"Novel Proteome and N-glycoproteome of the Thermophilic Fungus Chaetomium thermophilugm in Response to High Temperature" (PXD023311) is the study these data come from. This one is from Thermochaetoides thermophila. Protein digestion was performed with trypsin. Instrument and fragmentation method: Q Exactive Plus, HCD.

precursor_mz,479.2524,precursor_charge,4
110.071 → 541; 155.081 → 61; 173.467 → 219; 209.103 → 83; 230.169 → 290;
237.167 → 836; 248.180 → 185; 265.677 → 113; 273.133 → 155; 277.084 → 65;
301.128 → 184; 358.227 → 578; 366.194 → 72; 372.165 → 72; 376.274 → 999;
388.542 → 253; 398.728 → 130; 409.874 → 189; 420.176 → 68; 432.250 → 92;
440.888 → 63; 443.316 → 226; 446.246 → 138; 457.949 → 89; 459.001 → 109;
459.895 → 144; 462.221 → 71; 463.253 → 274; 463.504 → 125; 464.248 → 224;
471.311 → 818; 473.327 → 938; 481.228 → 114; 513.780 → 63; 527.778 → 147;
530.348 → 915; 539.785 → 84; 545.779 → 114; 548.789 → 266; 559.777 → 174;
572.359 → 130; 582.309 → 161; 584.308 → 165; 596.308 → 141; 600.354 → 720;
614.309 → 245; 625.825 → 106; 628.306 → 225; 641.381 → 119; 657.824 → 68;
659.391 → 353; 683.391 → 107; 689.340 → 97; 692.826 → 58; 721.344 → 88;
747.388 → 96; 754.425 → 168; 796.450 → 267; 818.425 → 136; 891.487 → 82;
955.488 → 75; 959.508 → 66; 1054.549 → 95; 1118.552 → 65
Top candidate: [+229.1629]-AGLEM[+15.9949]AHYHEGPK[+229.1629] 99%
Modifications: a TMT 6/10/11-plex tag on the N-terminus, oxidation on M5 and a TMT 6/10/11-plex tag on K13 | Chemical formula: C79[13C]8H134N20[15N]2O24S | Precursor error: -3.5 ppm | Explained intensity: 81% | Cleavages seen: 11 of 12 | Taxon: Chaetomium thermophilum
Ion assignments: [(110.071, "imm H"), (155.081, "GP internal"), (209.103, "AH internal"), (230.169, "cleaved tag"), (237.167, "y2^2"), (265.677, "y3^2"), (273.133, "HY-CO internal"), (277.084, "EM[+15.9949] internal"), (301.128, "HY internal"), (358.227, "b2"), (366.194, "y7^3"), (372.165, "AHY internal"), (376.274, "y1"), (398.728, "y5^2"), (443.316, "a3"), (462.221, "b10^3"), (463.253, "precursor-CH4SO^4"), (463.504, "precursor-CH4SO^4 isotope"), (471.311, "b3"), (473.327, "y2"), (481.228, "b11^3"), (530.348, "y3"), (539.785, "y7-H2O^2"), (548.789, "y7^2"), (559.777, "b8^2"), (572.359, "a4"), (584.308, "y8^2"), (600.354, "b4"), (625.825, "y9-CH4SO^2"), (628.306, "b9^2"), (641.381, "y4-H2O"), (657.824, "y9^2"), (659.391, "y4"), (683.391, "b5-CH4SO"), (692.826, "b10^2"), (721.344, "b11^2"), (747.388, "b5"), (754.425, "b6-CH4SO"), (796.450, "y5"), (818.425, "b6"), (891.487, "b7-CH4SO"), (955.488, "b7"), (959.508, "y6"), (1054.549, "b8-CH4SO"), (1118.552, "b8")]